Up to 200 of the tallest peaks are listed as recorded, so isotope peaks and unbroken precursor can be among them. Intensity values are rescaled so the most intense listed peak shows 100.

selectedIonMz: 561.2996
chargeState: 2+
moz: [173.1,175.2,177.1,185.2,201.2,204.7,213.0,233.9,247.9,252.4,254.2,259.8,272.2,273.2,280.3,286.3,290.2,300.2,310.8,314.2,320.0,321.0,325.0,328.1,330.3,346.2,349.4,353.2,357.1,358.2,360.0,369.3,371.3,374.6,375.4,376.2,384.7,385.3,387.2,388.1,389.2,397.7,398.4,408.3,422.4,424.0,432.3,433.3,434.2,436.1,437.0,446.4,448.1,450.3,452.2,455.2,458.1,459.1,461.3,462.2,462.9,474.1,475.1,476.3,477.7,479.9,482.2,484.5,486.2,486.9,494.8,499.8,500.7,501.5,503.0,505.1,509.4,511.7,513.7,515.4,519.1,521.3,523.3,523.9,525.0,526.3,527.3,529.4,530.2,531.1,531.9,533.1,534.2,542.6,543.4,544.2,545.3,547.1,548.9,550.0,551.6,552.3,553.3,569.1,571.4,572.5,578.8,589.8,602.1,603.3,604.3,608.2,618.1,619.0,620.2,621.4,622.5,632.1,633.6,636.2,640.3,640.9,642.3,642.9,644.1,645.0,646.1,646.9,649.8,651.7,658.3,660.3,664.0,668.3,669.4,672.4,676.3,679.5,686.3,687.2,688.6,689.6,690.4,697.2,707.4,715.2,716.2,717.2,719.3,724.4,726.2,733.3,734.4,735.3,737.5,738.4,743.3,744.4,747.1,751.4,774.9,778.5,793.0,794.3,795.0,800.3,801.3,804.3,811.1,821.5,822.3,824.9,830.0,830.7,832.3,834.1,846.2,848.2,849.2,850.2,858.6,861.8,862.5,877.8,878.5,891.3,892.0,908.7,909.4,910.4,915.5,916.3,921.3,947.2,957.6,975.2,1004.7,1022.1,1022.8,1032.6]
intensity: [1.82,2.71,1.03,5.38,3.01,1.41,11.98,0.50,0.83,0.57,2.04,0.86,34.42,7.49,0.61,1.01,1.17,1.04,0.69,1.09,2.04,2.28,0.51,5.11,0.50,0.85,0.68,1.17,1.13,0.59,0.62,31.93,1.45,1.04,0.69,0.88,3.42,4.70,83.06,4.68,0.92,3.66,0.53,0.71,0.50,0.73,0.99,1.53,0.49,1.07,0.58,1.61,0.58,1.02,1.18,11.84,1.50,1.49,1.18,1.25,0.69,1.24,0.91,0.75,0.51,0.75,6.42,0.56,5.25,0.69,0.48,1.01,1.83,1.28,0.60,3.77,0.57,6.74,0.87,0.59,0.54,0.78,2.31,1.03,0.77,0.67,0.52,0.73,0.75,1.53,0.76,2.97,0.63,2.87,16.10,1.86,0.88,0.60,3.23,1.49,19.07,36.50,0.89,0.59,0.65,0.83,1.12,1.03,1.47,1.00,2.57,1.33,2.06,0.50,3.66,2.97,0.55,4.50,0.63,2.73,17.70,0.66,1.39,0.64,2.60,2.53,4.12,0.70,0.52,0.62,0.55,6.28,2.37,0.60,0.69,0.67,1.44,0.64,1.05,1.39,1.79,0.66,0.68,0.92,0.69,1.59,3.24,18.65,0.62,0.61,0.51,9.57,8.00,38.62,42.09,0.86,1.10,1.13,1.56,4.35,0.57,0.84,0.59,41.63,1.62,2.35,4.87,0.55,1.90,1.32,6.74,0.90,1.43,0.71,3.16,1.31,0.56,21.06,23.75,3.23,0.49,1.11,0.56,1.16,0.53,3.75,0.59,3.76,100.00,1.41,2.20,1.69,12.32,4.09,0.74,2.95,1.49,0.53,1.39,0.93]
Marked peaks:
y1 175.2
a2 185.2
b2 213.0
y5^2 272.2
b3 328.1
y7^2 369.3
b4 385.3
y3 387.2
y3+i 388.1
y8^2 397.7
y9^2 455.2
b5 482.2
y4 486.2
y10^2 511.7
y5 543.4
precursor-H2O^2 552.3
b7 636.2
y6 640.3
b8-H2O 717.2
b8 735.3
y7 737.5
y7+i 738.4
y8 794.3
y9 909.4
y9+i 910.4
Peptide matches:
- VLDGPPGVPDR (99%)
Modifications: none; Precursor mass error: -2.7 ppm; Explained intensity: 62%; Cleavages seen: 9 of 10; Precursor neutral mass: 1120.585 Da; Stretches of unproven order: P9-D10

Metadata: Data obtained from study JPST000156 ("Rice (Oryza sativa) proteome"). Sample organism: Oryza sativa. Sample details: material: undifferentiated cultured cells; extract: tryptic digest; fraction: IEF fraction 1. Protease used: trypsin. The measurements were made on LTQ Orbitrap. Fragment tolerance: 0.5 m/z.